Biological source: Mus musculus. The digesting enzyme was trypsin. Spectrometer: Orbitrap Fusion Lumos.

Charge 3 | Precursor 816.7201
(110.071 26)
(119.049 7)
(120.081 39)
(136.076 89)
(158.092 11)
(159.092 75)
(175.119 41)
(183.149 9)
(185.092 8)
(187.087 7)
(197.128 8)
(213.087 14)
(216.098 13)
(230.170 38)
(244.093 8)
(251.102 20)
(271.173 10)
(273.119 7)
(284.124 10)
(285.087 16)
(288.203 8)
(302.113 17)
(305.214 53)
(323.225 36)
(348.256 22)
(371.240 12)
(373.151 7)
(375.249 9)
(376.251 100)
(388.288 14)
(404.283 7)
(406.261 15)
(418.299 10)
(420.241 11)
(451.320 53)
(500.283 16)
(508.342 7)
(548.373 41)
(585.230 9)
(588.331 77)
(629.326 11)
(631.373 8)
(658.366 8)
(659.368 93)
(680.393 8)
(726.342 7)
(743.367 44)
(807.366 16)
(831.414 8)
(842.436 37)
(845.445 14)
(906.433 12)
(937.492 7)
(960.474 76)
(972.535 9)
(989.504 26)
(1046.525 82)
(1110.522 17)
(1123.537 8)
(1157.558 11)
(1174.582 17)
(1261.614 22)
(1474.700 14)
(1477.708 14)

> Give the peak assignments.
120.081 (F immonium); 136.076 (Y immonium); 158.092 (y1-NH3); 159.092 (W immonium); 175.119 (y1); 185.092 (int(PD-CO)); 213.087 (int(PD)); 216.098 (int(SQ)); 244.093 (int(NE)); 251.102 (int(YS)); 271.173 (y2-NH3); 273.119 (int(SQG)); 284.124 (int(PDA)); 288.203 (y2); 302.113 (int(WD)); 305.214 (intact tag); 348.256 (a1); 371.240 (y3-CH4SO); 373.151 (int(DAW)); 376.251 (b1); 500.283 (y4-CH4SO); 585.230 (int(PDAWD)); 588.331 (b3); 629.326 (y5-CH4SO); 631.373 (a4); 659.368 (b4); 743.367 (y6-CH4SO); 807.366 (y6); 842.436 (y7-CH4SO); 845.445 (b5); 906.433 (y7); 960.474 (b6); 989.504 (y8-CH4SO); 1046.525 (y9-CH4SO); 1110.522 (y9); 1123.537 (b7); 1174.582 (y10-CH4SO); 1261.614 (y11-CH4SO)

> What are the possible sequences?
* [+304.2071]-APDAWDYSQGFVNEEM[+15.9949]IR (confident, 99%)

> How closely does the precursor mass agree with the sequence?
A theoretical m/z of 816.7202 puts the error at -0.1 ppm.

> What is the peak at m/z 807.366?
It is y6 at m/z 807.366: the last 6 residues (NEEMIR), charge 1+.